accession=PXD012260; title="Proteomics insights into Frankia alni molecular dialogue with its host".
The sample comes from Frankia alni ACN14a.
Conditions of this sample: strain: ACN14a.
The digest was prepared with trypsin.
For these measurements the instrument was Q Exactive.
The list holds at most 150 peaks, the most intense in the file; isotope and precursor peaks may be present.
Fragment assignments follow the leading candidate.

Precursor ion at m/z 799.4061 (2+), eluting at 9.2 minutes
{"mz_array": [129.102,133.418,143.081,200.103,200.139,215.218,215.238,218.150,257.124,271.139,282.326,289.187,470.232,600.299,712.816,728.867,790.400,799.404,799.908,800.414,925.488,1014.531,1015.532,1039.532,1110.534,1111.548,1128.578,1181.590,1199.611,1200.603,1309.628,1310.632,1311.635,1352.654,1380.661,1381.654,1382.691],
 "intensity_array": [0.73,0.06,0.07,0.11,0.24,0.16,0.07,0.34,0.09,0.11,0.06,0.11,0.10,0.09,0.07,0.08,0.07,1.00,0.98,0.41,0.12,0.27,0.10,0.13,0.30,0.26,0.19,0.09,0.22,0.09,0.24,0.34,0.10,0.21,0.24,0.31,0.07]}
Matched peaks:
m/z 218.150: y2
m/z 289.187: y3
m/z 1014.531: y10
m/z 1128.578: y11
m/z 1199.611: y12
m/z 143.081: b2
m/z 271.139: b3
m/z 470.232: b5
m/z 1110.534: b11
m/z 1309.628: b13
m/z 1380.661: b14
m/z 200.139: y2-18
m/z 1181.590: y12-18
m/z 1310.632: y13-17
m/z 790.400: precursor-18(2+)
m/z 799.404: precursor(2+)
m/z 200.103: int AQ
m/z 257.124: int QQ
m/z 799.908: precursor(2+) M+1
m/z 800.414: precursor(2+) M+2
m/z 1015.532: y10 M+1
m/z 1311.635: y13-17 M+1
m/z 1381.654: b14 M+1
Best hit: AAQQANPARSDAQAKA, probability 0.99
Modifications: none
Elemental formula: C64H108N24O24
Monoisotopic mass: 1596.7968 Da
Mass error: +0.5 ppm
From protein: Catalase (katA, Q0RKZ4)
Residues: 498-513
Species: Frankia alni